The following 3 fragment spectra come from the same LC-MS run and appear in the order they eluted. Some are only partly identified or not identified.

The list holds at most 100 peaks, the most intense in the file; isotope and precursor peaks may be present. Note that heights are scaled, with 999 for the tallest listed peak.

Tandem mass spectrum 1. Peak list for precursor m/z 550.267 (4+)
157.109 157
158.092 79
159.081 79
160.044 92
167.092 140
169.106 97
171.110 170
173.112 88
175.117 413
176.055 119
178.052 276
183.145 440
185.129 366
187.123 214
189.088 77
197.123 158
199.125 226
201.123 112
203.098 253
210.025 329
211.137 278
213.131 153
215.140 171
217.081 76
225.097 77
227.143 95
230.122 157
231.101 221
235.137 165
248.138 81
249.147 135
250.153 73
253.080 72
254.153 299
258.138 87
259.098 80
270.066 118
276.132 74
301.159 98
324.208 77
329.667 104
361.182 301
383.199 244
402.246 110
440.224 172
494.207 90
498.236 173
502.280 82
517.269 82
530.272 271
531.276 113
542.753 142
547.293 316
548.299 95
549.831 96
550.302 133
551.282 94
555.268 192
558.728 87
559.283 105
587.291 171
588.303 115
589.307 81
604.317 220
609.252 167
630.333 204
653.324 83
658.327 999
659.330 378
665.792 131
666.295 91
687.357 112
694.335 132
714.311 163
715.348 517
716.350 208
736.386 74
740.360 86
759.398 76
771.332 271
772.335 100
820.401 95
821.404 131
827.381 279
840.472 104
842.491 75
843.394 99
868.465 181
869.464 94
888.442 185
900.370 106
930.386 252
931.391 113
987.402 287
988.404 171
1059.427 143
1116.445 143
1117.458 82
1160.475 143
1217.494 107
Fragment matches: b5 at 658.327 | y1 at 175.117 | b5+i at 659.330 | y3 at 361.182 | y8 at 987.402 | y6 at 771.332 | b4 at 530.272 | b3 at 383.199 | a5 at 630.333 | b7 at 868.465 | y4 at 498.236 | y8+i at 988.404 | y10(2+) at 609.252 | y1-H2O at 157.109 | y9 at 1116.445 | y11(2+) at 665.792 | b4+i at 531.276 | y10 at 1217.494 | y7 at 900.370 | b5(2+) at 329.667 | a7 at 840.472 | y6+i at 772.335 | b7+i at 869.464 | y11(2+)+i at 666.295 | y8(2+) at 494.207 | y9(2+) at 558.728 | y9+i at 1117.458 | y1-NH3 at 158.092
Assignment: RPEFQPLLTESESE[+57.0215]HGER
Est. probability: 45%
Also possible: RPEFQPLLTESESEH[+57.0215]GER, probability 25%
Same sequence; the site is what is uncertain.

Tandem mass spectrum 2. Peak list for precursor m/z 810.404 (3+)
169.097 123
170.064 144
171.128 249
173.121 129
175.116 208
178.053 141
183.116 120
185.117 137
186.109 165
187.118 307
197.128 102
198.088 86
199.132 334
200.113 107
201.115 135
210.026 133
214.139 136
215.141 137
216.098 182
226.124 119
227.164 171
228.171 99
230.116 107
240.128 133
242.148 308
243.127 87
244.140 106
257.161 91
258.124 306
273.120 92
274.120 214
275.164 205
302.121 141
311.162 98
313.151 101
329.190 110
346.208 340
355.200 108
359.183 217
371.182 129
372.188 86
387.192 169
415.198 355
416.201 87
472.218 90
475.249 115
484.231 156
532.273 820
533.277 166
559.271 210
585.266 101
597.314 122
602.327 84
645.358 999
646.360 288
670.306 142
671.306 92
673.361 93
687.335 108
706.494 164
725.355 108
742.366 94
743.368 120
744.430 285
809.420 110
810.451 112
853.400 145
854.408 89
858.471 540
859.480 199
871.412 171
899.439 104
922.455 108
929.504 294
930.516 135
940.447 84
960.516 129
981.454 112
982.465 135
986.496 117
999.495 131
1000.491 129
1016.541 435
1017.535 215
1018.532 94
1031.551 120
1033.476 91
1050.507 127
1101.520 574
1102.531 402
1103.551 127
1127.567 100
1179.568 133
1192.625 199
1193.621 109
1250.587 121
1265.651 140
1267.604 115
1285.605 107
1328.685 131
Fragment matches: y6 at 645.358 | y5 at 532.273 | b10 at 1101.520 | y8 at 858.471 | y10 at 1016.541 | b10+i at 1102.531 | b4 at 415.198 | y3 at 346.208 | int. IQ at 242.148 | y5-NH3(2+) at 258.124 | y9 at 929.504 | y6+i at 646.360 | y7 at 744.430 | y10+i at 1017.535 | a3 at 274.120 | y8+i at 859.480 | int. QS at 216.098 | y5+i at 533.277 | y9+i at 930.516 | y13 at 1328.685 | b7 at 743.368 | b9 at 986.496 | y4 at 475.249 | b12-H2O at 1267.604 | b7-H2O at 725.355 | b12 at 1285.605 | int. PSQ at 313.151 | int. PSQSAN at 585.266 | y11-NH3 at 1127.567 | y10+2i at 1018.532 | int. SAN at 273.120 | y2-H2O at 257.161 | b4+i at 416.201 | int. SANV at 372.188 | int. QS-H2O at 198.088
Assignment: N[-17.0265]GFIQSLKDDPSQSANVLGEAQK
Est. probability: 45%
Also possible: NGFIQ[-17.0265]SLKDDPSQSANVLGEAQK, probability 30%
Same sequence; the site is what is uncertain.

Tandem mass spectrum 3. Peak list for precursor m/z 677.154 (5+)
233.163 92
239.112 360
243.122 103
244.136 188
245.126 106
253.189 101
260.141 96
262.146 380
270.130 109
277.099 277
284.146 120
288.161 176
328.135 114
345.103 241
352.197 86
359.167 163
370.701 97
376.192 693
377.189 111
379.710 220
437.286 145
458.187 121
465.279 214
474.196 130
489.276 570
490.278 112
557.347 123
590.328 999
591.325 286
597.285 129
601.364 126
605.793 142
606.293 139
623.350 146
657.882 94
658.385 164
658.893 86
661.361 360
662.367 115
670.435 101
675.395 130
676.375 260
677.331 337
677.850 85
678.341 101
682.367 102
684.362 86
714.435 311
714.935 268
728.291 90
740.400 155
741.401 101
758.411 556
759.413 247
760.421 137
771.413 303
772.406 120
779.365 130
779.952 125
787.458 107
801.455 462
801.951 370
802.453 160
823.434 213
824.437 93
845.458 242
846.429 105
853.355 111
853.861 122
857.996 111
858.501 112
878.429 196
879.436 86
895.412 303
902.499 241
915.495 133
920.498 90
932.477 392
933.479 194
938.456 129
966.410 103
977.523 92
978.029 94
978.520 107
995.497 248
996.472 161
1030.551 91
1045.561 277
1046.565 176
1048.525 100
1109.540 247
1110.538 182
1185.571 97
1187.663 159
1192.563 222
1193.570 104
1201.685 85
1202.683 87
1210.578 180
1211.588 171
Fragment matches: y5 at 590.328 | y3 at 376.192 | y4 at 489.276 | y7 at 758.411 | y9 at 932.477 | y2 at 262.146 | y6 at 661.361 | y10 at 1045.561 | y7+i at 759.413 | y8 at 845.458 | int. DND at 345.103 | b11-NH3 at 1192.563 | y7(2+) at 379.710 | b4 at 465.279 | b7 at 823.434 | y9+i at 933.479 | y2-H2O at 244.136 | y10+i at 1046.565 | y3-NH3 at 359.167 | y7-H2O at 740.400 | y11(2+) at 623.350 | a4 at 437.286 | y7+2i at 760.421 | int. NDIM at 474.196 | int. LDND at 458.187 | y6+i at 662.367 | y4+i at 490.278 | y2-NH3 at 245.126 | b22(3+) at 846.429 | b11-NH3+i at 1193.570 | y7-H2O+i at 741.401 | y7-H2O(2+) at 370.701 | b7+i at 824.437 | y18(2+) at 1030.551 | int. ITH at 352.197
Assignment: IITHPNFNGNTLDNDIMLIK[+72.0211]LSSPATLNSR
Est. probability: 40%
Also possible: n/a

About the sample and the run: The sample derives from Mus musculus. Recorded for this sample: extract: anti-Kv1.2 immunoprecipitate (CHAPS-solubilised). Cleaved with trypsin. Tandem mass spectra were obtained on Q Exactive.